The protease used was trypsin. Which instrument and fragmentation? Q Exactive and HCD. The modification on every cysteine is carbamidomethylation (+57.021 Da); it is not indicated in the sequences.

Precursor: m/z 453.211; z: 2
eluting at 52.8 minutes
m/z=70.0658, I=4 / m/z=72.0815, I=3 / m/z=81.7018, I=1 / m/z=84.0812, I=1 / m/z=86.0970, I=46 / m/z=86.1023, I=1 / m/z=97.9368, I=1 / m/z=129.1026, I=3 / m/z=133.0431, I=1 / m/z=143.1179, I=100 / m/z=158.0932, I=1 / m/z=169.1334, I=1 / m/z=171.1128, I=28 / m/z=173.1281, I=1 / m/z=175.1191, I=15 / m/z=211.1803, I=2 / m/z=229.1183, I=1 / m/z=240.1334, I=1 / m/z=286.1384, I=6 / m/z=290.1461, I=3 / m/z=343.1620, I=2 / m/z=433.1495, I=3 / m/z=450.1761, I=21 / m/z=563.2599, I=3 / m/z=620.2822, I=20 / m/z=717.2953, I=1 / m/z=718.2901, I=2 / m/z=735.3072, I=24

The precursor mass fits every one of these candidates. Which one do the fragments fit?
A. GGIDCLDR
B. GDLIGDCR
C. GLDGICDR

C, sequence GLDGICDR. Matching b and y ions: 4 for A, 4 for B and 9 for C.

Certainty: confident, 99%
Annotation: {"143.1179": "a2", "86.0970": "imm. L/I", "171.1128": "b2", "735.3072": "y6", "450.1761": "y3", "620.2822": "y5", "175.1191": "y1", "286.1384": "b3", "433.1495": "y3-17", "563.2599": "y4", "290.1461": "y2", "343.1620": "b4", "133.0431": "imm. C(cam)", "717.2953": "y6-18", "229.1183": "internal LD", "158.0932": "y1-17"}